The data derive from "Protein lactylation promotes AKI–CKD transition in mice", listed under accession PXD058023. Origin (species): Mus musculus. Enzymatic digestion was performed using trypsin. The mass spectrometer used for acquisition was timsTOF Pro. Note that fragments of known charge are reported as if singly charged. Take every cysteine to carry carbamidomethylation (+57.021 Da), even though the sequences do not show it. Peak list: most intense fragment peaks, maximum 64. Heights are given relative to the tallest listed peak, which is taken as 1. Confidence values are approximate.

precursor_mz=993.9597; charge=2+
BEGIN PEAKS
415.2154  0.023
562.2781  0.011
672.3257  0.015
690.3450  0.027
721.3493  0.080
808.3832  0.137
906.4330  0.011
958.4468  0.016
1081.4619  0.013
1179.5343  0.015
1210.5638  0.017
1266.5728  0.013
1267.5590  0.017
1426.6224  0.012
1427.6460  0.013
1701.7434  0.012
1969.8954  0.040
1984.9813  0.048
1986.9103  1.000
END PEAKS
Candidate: AK(hib)EFGASECISPQDFSK
Match probability: 0.90
Molecular formula: C86H131N21O31S | Monoisotopic mass: 1985.9041 Da | Precursor mass error: +0.4 ppm | Bond coverage: 9 of 16 | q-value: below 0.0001 | Protein: Alcohol dehydrogenase class-3 (Adh5, P28474) | Residues: 232-248 | Measured neutral mass: 1985.905 Da
Annotation: 415.2154 b_3 | 562.2781 b_4 | 672.3257 b_6-18 | 690.3450 b_6 | 721.3493 y_6 | 808.3832 y_7 | 906.4330 b_8 | 958.4468 y_16^2+ | 1179.5343 b_10 | 1210.5638 y_10 | 1266.5728 b_11 | 1701.7434 y_15 | 1986.9103 precursor